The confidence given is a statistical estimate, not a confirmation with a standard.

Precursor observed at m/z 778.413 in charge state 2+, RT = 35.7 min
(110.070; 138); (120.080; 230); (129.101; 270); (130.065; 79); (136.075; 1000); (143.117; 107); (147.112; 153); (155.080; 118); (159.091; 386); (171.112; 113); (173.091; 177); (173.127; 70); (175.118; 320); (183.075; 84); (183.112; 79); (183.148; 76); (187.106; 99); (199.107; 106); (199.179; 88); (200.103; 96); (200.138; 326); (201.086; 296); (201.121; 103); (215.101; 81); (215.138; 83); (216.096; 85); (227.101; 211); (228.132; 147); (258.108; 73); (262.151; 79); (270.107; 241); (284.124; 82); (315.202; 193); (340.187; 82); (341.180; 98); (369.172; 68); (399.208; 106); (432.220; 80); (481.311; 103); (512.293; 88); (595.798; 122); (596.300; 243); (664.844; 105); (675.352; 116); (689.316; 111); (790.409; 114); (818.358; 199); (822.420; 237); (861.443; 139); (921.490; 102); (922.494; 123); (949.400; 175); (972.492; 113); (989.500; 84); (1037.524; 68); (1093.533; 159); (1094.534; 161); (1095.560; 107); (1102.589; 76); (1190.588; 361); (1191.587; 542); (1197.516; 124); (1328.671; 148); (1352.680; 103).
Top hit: NLPELQAGSSIMPAK
ID confidence: 99%
Lower-ranked matches: none
PTMs: none; Calculated mass: 1554.8076 Da; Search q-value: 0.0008
Identified fragments:
129.101 → y1-H2O
147.112 → y1
200.138 → a2
201.121 → y2-NH3
228.132 → b2
315.202 → y3
664.844 → y13^2
790.409 → y8
861.443 → y9
989.500 → y10
1093.533 → b11-NH3
1094.534 → b11-NH3 M+1
1102.589 → y11
1328.671 → y13

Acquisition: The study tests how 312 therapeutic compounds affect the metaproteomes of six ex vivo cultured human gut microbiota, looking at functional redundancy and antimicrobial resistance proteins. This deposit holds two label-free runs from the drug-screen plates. Recorded for this sample: organism: human gut metagenome; material: feces (ex vivo cultured gut microbiota). Cleaved with trypsin. The mass spectrometer used was Orbitrap Exploris 480, with HCD as the fragmentation method.